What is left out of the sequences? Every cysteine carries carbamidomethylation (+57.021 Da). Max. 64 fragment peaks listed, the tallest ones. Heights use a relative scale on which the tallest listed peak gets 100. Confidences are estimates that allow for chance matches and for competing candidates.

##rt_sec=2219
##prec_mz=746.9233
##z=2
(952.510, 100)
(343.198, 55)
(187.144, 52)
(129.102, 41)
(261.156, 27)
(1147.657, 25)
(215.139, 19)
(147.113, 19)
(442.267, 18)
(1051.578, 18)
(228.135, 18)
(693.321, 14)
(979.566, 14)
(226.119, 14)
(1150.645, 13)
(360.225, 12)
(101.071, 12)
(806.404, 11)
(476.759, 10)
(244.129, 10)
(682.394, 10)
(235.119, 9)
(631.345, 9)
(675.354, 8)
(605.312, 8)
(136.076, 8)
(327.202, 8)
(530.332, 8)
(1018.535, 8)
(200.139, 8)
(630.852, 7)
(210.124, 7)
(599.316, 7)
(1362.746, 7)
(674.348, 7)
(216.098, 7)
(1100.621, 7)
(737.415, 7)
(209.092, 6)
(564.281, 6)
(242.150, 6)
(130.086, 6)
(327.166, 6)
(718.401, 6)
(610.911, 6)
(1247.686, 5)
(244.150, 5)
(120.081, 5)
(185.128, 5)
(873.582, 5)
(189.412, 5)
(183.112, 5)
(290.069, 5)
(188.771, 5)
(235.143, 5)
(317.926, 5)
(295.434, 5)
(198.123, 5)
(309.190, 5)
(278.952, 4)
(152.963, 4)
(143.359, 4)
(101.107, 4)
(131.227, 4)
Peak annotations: 147.113 (y1) | 605.312 (y5) | 718.401 (y6) | 952.510 (y8) | 476.759 (y8^2+) | 1051.578 (y9) | 1150.645 (y10) | 215.139 (b2) | 343.198 (b3) | 442.267 (b4) | 129.102 (y1-H2O) | 130.086 (y1-NH3) | 630.852 (y11-H2O^2+) | 631.345 (y11-NH3^2+) | 187.144 (a2) | 200.139 (int(QV-CO)) | 228.135 (int(QV)) | 235.119 (int(PH)) | 242.150 (int(IQ)) | 327.202 (int(QVV)) | 564.281 (int(PHITD)) | 693.321 (int(PHITDE)) | 101.071 (Imm-Q) | 101.107 (Imm-K)
Proposed peptide: TIQVVPHITDEIK
Probability: 0.99
Chemical formula: C67H113N17O21
Monoisotopic mass: 1491.8297 Da
Error: +1.6 ppm
Share of listed intensity explained: 60%
Cleavages seen: 7 of 12
From protein: CTP synthase (pyrG, A0A2A6EDT4)
Position in protein: 113-125
Taxon: Prevotella intermedia
Precursor neutral mass: 1491.832 Da
Residues whose order the peaks leave open: T1-I2, P6-H7, T9-I12

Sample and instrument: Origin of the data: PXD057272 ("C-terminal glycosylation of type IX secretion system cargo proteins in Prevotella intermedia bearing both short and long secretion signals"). The sample under study is from Prevotella intermedia ATCC 25611 = DSM 20706. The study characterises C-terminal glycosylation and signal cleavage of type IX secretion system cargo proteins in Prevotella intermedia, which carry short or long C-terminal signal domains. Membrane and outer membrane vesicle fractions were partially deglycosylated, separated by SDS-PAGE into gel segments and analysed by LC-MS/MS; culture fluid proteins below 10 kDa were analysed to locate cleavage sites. Experimental condition: strain: ATCC 25611; medium: brain-heart infusion and tryptic soy broth with hemin, vitamin K and cysteine; time: 24 h growth. The sample was digested using trypsin. The data come from Orbitrap Fusion Lumos.